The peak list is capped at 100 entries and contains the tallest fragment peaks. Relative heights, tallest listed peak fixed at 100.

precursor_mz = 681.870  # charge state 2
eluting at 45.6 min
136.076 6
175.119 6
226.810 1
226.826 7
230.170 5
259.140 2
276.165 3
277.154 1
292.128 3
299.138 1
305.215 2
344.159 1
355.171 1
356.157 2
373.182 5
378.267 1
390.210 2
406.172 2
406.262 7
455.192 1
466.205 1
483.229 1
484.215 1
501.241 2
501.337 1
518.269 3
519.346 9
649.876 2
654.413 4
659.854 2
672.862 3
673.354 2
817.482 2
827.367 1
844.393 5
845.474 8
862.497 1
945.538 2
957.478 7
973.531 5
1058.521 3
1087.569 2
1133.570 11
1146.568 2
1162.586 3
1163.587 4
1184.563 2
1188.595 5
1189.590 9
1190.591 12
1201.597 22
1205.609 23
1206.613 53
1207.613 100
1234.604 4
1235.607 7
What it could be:
- (+304.21)-TLYYQNTR, 99%
Calculated mass: 1361.7264 Da
Bond coverage: 6 of 7
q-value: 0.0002
Measured neutral mass: 1361.725 Da
Stretches of unproven order: none
What each peak is: [(175.119, "y1"), (276.165, "y2"), (390.210, "y3"), (518.269, "y4"), (844.393, "y6"), (957.478, "y7"), (406.262, "b1"), (519.346, "b2"), (845.474, "b4"), (973.531, "b5"), (1087.569, "b6"), (259.140, "y2-17"), (373.182, "y3-17"), (501.241, "y4-17"), (827.367, "y6-17"), (501.337, "b2-18"), (378.267, "a1"), (654.413, "a3"), (817.482, "a4"), (945.538, "a5"), (672.862, "precursor-18(2+)"), (673.354, "precursor-17(2+)"), (344.159, "int QNT"), (406.172, "int YQN"), (455.192, "int YYQ"), (136.076, "Y immonium"), (305.215, "intact tag")]

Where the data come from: Protease used: trypsin. Acquired on Orbitrap Fusion Lumos.